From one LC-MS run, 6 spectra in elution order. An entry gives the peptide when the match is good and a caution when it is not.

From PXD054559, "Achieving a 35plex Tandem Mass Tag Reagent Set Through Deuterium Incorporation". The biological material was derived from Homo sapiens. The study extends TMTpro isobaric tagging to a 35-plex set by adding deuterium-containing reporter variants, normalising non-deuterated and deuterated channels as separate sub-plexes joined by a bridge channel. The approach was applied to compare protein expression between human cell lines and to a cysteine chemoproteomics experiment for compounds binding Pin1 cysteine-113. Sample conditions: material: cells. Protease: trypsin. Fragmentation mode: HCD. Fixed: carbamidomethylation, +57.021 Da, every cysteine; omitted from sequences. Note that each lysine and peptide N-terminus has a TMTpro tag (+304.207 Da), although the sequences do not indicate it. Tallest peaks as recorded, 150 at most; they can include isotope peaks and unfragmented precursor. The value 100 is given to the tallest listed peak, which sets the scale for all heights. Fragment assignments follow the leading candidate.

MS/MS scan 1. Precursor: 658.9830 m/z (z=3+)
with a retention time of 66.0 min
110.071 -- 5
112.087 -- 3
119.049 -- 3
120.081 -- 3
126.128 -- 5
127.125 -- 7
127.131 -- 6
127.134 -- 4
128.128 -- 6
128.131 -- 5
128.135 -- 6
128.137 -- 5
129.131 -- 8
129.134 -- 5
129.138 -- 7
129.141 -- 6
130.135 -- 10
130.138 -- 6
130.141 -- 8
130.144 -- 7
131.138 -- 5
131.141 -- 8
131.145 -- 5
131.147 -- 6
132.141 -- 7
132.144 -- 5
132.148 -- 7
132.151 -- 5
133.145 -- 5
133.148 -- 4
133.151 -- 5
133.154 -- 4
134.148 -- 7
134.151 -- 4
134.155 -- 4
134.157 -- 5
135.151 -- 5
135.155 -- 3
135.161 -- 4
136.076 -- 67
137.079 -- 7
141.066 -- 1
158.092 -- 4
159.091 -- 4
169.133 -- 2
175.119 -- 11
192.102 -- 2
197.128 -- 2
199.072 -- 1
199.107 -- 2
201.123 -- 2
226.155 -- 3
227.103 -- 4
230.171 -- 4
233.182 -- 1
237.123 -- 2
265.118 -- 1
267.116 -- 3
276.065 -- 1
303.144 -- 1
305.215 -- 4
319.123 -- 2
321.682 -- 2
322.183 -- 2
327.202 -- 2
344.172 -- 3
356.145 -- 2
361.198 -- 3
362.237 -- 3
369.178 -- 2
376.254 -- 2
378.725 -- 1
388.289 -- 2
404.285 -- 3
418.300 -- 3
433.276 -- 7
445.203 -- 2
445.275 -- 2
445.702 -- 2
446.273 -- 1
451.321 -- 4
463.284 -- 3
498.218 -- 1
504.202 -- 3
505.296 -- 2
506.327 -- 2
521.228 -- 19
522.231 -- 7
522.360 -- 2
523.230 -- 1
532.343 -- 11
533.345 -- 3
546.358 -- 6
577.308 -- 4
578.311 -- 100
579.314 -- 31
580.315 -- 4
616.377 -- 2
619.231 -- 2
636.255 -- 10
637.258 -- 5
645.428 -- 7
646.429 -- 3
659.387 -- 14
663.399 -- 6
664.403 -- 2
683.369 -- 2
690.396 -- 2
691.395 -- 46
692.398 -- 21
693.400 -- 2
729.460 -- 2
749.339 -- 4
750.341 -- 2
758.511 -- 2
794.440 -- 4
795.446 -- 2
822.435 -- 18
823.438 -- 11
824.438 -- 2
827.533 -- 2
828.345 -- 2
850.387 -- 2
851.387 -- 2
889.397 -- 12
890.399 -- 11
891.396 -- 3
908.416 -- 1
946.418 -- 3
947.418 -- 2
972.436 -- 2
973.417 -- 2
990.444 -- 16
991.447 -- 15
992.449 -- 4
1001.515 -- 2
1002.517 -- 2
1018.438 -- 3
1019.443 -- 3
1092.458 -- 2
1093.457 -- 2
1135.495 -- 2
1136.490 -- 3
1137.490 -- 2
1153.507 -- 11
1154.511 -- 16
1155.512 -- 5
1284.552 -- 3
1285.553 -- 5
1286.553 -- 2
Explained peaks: none made
Proposed peptide: none found

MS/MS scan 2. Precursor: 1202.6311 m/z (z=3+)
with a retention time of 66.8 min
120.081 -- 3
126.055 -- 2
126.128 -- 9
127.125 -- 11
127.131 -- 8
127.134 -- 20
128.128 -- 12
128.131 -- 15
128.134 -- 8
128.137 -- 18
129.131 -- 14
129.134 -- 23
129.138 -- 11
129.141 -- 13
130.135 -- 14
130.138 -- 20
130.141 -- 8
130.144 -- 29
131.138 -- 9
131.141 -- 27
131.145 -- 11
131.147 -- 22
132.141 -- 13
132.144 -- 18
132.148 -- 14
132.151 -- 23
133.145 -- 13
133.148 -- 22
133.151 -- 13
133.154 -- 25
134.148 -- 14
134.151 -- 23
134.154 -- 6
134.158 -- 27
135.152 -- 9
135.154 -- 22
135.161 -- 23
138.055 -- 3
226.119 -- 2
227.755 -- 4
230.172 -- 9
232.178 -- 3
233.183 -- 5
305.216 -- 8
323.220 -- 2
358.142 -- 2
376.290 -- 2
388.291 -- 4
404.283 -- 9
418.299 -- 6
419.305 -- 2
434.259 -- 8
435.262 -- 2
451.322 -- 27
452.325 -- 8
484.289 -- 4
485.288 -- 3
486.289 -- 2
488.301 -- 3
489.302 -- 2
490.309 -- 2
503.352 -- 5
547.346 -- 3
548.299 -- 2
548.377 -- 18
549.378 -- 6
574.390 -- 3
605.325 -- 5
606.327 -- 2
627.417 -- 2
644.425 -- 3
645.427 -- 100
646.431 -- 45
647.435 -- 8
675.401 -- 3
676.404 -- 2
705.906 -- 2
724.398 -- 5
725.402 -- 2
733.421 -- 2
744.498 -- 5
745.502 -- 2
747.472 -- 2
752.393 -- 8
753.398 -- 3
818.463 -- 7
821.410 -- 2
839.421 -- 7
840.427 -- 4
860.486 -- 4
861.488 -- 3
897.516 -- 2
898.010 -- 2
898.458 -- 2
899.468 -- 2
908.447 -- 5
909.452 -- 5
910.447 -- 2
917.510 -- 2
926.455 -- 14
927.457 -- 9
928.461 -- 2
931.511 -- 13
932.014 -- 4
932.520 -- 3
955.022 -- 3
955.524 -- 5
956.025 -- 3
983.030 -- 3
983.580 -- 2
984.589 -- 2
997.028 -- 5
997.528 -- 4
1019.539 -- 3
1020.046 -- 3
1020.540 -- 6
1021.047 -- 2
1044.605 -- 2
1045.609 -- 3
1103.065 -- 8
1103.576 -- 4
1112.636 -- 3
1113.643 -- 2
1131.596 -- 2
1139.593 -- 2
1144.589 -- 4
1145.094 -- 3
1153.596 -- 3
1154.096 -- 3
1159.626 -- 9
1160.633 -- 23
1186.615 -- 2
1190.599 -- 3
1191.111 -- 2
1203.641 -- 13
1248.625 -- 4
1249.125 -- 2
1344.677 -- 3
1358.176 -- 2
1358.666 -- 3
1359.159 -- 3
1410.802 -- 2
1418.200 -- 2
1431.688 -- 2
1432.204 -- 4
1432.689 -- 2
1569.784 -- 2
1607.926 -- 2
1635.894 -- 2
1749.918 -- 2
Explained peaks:
- 120.08: immonium F
- 126.13: reporter ion
- 127.13: reporter ion
- 127.13: reporter ion
- 127.13: reporter ion
- 128.13: reporter ion
- 128.13: reporter ion
- 128.13: reporter ion
- 128.14: reporter ion
- 129.13: reporter ion
- 129.13: reporter ion
- 129.14: reporter ion
- 129.14: reporter ion
- 130.14: reporter ion
- 130.14: reporter ion
- 130.14: reporter ion
- 130.14: reporter ion
- 131.14: reporter ion
- 131.14: reporter ion
- 131.15: reporter ion
- 131.15: reporter ion
- 132.14: reporter ion
- 132.14: reporter ion
- 132.15: reporter ion
- 132.15: reporter ion
- 133.15: reporter ion
- 133.15: reporter ion
- 133.15: reporter ion
- 133.15: reporter ion
- 134.15: reporter ion
- 134.15: reporter ion
- 134.15: reporter ion
- 134.16: reporter ion
- 135.15: reporter ion
- 135.15: reporter ion
- 135.16: reporter ion
- 226.12: int PQ
- 305.22: tag ion
- 323.22: y3 2+
- 434.26: b1
- 435.26: b1 isotope
- 451.32: y1
- 452.33: y1 isotope
- 548.30: b2
- 548.38: y2
- 549.38: y2 isotope
- 605.33: b3
- 606.33: b3 isotope
- 627.42: y3-H2O
- 645.43: y3
- 646.43: y3 isotope
- 647.44: y3 2nd isotope
- 724.40: a4
- 725.40: a4 isotope
- 744.50: y4
- 745.50: y4 isotope
- 752.39: b4
- 753.40: b4 isotope
- 821.41: b5-H2O
- 839.42: b5
- 840.43: b5 isotope
- 897.52: b11 2+
- 898.46: a6
- 899.47: a6 isotope
- 908.45: b6-H2O
- 909.45: b6-H2O isotope
- 926.46: b6
- 927.46: b6 isotope
- 928.46: b6 2nd isotope
- 955.02: b12 2+
- 955.52: b12 2+ isotope
- 956.03: b12 2+ 2nd isotope
- 1019.54: b13 2+
- 1020.05: b13 2+ isotope
- 1020.54: b13 2+ 2nd isotope
- 1021.05: b13 2+ 3rd isotope
- 1248.63: b9
- 1344.68: b10-NH3
Proposed peptide: ENGFSSPPQIKDEPEDDGYFVPPK via the M+1 peak
ID confidence: 99%
Next best: none close
Mods: only the fixed ones
Bonds covered: 14 of 23
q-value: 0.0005
Taxon: Homo sapiens

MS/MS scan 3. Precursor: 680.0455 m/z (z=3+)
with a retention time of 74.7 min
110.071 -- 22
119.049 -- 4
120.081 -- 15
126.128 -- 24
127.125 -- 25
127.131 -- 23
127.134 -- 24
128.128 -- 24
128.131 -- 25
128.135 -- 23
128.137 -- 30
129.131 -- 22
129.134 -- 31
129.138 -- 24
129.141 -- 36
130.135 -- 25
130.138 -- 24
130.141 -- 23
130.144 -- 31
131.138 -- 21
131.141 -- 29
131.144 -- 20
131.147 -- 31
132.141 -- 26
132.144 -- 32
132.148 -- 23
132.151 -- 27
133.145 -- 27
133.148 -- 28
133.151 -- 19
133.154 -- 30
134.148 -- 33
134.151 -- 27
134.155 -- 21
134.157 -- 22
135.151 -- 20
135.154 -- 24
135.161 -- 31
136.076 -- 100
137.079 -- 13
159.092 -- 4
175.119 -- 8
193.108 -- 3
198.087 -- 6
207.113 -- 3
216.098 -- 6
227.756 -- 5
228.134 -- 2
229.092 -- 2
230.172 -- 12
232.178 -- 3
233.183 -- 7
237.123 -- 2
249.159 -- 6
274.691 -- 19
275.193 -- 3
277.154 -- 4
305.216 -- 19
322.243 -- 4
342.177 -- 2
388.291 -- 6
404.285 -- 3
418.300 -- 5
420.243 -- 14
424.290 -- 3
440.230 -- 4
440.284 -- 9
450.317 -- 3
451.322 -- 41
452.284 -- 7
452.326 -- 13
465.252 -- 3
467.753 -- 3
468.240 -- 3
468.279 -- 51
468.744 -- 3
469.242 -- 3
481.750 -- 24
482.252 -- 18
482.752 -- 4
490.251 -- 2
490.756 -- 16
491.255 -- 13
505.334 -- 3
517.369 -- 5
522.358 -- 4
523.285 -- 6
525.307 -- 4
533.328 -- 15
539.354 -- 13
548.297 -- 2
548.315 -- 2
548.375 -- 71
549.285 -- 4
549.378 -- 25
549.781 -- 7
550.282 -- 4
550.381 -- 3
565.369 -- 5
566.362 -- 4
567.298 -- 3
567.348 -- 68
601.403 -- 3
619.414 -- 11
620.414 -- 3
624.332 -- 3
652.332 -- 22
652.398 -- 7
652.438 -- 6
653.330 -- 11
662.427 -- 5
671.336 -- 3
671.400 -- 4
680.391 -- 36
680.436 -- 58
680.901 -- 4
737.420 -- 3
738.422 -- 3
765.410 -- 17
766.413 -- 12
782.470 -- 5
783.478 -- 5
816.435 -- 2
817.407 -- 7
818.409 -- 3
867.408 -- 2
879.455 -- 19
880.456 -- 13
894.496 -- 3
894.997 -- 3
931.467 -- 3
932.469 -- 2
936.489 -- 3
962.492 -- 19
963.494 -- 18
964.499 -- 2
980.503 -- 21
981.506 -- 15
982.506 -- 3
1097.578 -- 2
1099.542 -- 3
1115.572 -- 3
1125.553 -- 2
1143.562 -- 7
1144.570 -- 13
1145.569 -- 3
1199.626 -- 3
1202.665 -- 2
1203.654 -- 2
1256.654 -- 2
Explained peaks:
- 126.13: reporter ion
- 127.13: reporter ion
- 127.13: reporter ion
- 127.13: reporter ion
- 128.13: reporter ion
- 128.13: reporter ion
- 128.14: reporter ion
- 128.14: reporter ion
- 129.13: reporter ion
- 129.13: reporter ion
- 129.14: reporter ion
- 129.14: reporter ion
- 130.14: reporter ion
- 130.14: reporter ion
- 130.14: reporter ion
- 130.14: reporter ion
- 131.14: reporter ion
- 131.14: reporter ion
- 131.14: reporter ion
- 131.15: reporter ion
- 132.14: reporter ion
- 132.14: reporter ion
- 132.15: reporter ion
- 132.15: reporter ion
- 133.15: reporter ion
- 133.15: reporter ion
- 133.15: reporter ion
- 133.15: reporter ion
- 134.15: reporter ion
- 134.15: reporter ion
- 134.16: reporter ion
- 134.16: reporter ion
- 135.15: reporter ion
- 135.15: reporter ion
- 135.16: reporter ion
- 136.08: immonium Y
- 137.08: immonium Y isotope
- 159.09: immonium W
- 198.09: int NT-H2O
- 216.10: int NT
- 228.13: int LN
- 249.16: int YL-CO
- 274.69: y2 2+
- 275.19: y2 2+ isotope
- 277.15: int YL
- 305.22: tag ion
- 451.32: y1
- 452.33: y1 isotope
- 523.29: b1
- 548.38: y2
- 549.38: y2 isotope
- 550.38: y2 2nd isotope
- 601.40: y3-H2O
- 619.41: y3
- 620.41: y3 isotope
- 624.33: a2
- 652.33: b2
- 653.33: b2 isotope
- 737.42: a3
- 765.41: b3
- 766.41: b3 isotope
- 782.47: y4
- 879.46: b4
- 880.46: b4 isotope
- 962.49: b5-H2O
- 963.49: b5-H2O isotope
- 964.50: b5-H2O 2nd isotope
- 980.50: b5
- 981.51: b5 isotope
- 982.51: b5 2nd isotope
- 1115.57: a6
- 1125.55: b6-H2O
- 1143.56: b6
- 1256.65: b7
Proposed peptide: W(diox)ELNTYLYAPK
ID confidence: 90%
Next best: none close
Mods: dioxidation on W1
Bonds covered: 10 of 10
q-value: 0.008
Taxon: Homo sapiens

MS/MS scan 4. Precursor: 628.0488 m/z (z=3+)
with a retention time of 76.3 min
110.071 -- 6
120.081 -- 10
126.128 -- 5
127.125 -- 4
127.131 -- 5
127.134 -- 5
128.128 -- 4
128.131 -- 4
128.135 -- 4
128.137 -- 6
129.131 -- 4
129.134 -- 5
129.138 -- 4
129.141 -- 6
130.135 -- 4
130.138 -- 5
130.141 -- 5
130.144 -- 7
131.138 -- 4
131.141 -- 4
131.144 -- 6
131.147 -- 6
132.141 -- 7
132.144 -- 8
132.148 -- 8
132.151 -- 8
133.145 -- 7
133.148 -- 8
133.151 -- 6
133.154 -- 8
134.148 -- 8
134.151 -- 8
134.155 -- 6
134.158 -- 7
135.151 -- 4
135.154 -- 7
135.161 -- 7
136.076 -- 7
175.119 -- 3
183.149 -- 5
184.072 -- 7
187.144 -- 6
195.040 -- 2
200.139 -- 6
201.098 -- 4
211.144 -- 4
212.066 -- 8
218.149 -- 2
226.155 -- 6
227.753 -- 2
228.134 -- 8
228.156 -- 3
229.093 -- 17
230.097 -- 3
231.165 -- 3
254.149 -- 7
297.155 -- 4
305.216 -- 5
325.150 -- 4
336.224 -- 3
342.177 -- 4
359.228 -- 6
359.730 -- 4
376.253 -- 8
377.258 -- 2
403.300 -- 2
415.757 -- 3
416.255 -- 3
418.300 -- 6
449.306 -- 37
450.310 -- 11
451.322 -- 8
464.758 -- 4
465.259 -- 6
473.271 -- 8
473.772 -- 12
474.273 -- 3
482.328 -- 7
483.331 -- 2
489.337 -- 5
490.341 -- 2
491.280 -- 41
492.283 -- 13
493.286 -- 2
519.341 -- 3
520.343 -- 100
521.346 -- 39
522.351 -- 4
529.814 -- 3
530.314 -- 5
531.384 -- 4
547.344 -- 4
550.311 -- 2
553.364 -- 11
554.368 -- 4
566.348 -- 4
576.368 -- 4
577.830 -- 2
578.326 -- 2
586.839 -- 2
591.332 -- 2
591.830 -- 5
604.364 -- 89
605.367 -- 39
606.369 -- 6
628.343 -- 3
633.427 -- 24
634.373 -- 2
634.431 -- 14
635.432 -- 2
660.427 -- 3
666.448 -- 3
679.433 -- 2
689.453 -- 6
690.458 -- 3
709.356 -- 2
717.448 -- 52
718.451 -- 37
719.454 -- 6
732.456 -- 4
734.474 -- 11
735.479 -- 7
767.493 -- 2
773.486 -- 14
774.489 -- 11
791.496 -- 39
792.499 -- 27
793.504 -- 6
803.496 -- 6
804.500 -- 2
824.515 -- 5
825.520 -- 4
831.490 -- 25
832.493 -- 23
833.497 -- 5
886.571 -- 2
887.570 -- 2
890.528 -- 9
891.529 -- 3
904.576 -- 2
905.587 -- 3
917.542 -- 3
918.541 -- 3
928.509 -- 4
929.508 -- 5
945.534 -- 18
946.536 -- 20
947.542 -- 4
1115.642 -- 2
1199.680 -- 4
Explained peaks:
- 126.13: reporter ion
- 127.13: reporter ion
- 127.13: reporter ion
- 127.13: reporter ion
- 128.13: reporter ion
- 128.13: reporter ion
- 128.14: reporter ion
- 128.14: reporter ion
- 129.13: reporter ion
- 129.13: reporter ion
- 129.14: reporter ion
- 129.14: reporter ion
- 130.14: reporter ion
- 130.14: reporter ion
- 130.14: reporter ion
- 130.14: reporter ion
- 131.14: reporter ion
- 131.14: reporter ion
- 131.14: reporter ion
- 131.15: reporter ion
- 132.14: reporter ion
- 132.14: reporter ion
- 132.15: reporter ion
- 132.15: reporter ion
- 133.15: reporter ion
- 133.15: reporter ion
- 133.15: reporter ion
- 133.15: reporter ion
- 134.15: reporter ion
- 134.15: reporter ion
- 134.16: reporter ion
- 134.16: reporter ion
- 135.15: reporter ion
- 135.15: reporter ion
- 135.16: reporter ion
- 305.22: tag ion
- 342.18: int INN
- 376.25: b1
- 377.26: b1 isotope
- 451.32: y1
- 473.27: b2-H2O
- 474.27: b2-H2O isotope
- 491.28: b2
- 492.28: b2 isotope
- 493.29: b2 2nd isotope
- 576.37: a3
- 604.36: b3
- 605.37: b3 isotope
- 606.37: b3 2nd isotope
- 689.45: a4
- 690.46: a4 isotope
- 717.45: b4
- 718.45: b4 isotope
- 719.45: b4 2nd isotope
- 803.50: a5
- 804.50: a5 isotope
- 831.49: b5
- 832.49: b5 isotope
- 833.50: b5 2nd isotope
- 917.54: a6
- 918.54: a6 isotope
- 928.51: b6-NH3
- 929.51: b6-NH3 isotope
- 945.53: b6
- 946.54: b6 isotope
- 947.54: b6 2nd isotope
- 1115.64: b8
Proposed peptide: ADLINNLGTITK via the M+1 peak
ID confidence: 99%
Next best: none close
Mods: only the fixed ones
Bonds covered: 8 of 11
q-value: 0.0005
Taxon: Homo sapiens

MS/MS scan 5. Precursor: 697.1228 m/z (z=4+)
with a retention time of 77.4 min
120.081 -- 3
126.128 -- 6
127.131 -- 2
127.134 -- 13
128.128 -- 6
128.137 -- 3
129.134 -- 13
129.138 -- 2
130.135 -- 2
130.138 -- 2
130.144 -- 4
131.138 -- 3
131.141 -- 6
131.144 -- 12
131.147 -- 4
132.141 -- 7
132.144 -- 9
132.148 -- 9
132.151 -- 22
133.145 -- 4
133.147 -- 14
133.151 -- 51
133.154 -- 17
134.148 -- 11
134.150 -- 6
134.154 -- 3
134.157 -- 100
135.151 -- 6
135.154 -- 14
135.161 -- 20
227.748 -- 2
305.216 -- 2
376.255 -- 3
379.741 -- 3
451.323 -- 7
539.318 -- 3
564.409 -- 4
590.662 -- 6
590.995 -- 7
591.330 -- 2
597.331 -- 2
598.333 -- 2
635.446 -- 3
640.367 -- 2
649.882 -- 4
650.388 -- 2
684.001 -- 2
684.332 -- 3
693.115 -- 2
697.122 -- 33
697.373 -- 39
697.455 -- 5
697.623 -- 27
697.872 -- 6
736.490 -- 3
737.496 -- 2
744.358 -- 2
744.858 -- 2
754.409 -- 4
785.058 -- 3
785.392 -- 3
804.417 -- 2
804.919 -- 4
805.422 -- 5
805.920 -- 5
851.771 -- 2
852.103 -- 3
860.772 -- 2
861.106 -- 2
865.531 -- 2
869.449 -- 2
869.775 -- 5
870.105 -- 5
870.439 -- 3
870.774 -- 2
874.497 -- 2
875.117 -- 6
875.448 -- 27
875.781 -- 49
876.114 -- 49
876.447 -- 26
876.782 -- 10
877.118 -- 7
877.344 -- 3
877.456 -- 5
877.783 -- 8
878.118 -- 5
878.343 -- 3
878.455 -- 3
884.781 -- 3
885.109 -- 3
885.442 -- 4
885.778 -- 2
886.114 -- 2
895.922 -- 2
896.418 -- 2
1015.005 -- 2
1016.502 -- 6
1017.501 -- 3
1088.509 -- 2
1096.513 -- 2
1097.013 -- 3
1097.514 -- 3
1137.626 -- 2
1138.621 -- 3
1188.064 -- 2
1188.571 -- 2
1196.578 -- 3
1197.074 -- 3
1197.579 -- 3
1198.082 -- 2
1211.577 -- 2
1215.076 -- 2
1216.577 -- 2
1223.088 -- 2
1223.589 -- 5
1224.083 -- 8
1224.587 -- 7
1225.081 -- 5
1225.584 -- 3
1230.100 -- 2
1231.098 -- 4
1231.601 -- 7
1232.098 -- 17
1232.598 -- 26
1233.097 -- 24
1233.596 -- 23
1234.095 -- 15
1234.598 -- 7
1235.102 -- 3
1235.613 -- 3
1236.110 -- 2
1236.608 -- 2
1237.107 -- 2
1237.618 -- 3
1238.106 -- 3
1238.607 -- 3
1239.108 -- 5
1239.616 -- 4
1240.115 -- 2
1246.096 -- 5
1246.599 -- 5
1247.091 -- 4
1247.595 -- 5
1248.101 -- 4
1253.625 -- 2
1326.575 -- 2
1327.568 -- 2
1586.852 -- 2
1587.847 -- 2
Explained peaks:
- 120.08: immonium F
- 126.13: reporter ion
- 127.13: reporter ion
- 127.13: reporter ion
- 128.13: reporter ion
- 128.14: reporter ion
- 129.13: reporter ion
- 129.14: reporter ion
- 130.14: reporter ion
- 130.14: reporter ion
- 130.14: reporter ion
- 131.14: reporter ion
- 131.14: reporter ion
- 131.14: reporter ion
- 131.15: reporter ion
- 132.14: reporter ion
- 132.14: reporter ion
- 132.15: reporter ion
- 132.15: reporter ion
- 133.15: reporter ion
- 133.15: reporter ion
- 133.15: reporter ion
- 133.15: reporter ion
- 134.15: reporter ion
- 134.15: reporter ion
- 134.15: reporter ion
- 134.16: reporter ion
- 135.15: reporter ion
- 135.15: reporter ion
- 135.16: reporter ion
- 305.22: tag ion
- 376.26: b1
- 451.32: y1
- 539.32: b2
- 564.41: y2
- 590.66: y13 3+
- 591.00: y13 3+ isotope
- 591.33: y13 3+ 2nd isotope
- 635.45: y3
- 640.37: b3
- 649.88: y9 2+
- 650.39: y9 2+ isotope
- 697.12: precursor 4+
- 697.37: precursor 4+ isotope
- 697.62: precursor 4+ 2nd isotope
- 697.87: precursor 4+ 3rd isotope
- 736.49: y4
- 737.50: y4 isotope
- 744.36: b10 2+
- 744.86: b10 2+ isotope
- 754.41: b4
- 1016.50: b6
- 1017.50: b6 isotope
- 1216.58: b8
Proposed peptide: AYTNFDAERDALNIETAIK + a sodium ion in place of a proton (+21.982 Da) (site open)
ID confidence: 90%
Next best: none close

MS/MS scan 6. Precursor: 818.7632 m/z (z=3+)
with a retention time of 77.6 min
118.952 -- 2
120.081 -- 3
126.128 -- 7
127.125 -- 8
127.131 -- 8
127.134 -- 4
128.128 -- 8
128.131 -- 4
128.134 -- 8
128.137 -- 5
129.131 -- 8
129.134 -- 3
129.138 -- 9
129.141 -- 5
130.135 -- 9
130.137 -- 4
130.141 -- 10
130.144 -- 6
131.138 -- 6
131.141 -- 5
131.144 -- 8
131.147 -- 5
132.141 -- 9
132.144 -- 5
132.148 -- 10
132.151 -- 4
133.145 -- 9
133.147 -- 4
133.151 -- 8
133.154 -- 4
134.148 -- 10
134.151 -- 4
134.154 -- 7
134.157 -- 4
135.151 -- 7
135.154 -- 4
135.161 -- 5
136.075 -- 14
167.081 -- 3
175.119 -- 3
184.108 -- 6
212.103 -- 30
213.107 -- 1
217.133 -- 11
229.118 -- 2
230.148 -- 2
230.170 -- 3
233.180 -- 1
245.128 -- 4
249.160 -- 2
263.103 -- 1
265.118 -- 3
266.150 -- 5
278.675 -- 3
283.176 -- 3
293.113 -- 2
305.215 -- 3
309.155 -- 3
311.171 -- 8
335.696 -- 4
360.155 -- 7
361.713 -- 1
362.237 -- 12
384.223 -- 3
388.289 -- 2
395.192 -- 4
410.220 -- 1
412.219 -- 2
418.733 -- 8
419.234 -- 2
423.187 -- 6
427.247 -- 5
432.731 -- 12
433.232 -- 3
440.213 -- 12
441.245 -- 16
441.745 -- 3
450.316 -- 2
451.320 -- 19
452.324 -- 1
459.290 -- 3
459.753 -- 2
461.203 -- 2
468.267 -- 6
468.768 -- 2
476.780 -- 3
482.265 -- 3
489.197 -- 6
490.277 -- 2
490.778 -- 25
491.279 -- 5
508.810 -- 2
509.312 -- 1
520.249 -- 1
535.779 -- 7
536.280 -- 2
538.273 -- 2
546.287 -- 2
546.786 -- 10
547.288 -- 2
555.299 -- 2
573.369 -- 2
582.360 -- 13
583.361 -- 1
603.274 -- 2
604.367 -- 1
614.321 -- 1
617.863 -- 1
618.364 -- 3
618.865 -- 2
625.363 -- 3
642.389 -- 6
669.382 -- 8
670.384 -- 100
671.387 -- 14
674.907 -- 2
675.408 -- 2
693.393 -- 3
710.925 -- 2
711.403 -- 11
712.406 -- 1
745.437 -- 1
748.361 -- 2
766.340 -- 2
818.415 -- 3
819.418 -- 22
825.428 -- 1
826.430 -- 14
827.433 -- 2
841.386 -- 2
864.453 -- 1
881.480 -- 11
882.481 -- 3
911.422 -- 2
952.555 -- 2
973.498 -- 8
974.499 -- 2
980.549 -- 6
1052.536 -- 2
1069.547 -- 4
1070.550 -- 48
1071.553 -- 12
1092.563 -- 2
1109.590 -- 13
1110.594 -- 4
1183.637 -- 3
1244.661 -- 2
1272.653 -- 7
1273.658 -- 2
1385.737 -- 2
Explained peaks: none made
Proposed peptide: unknown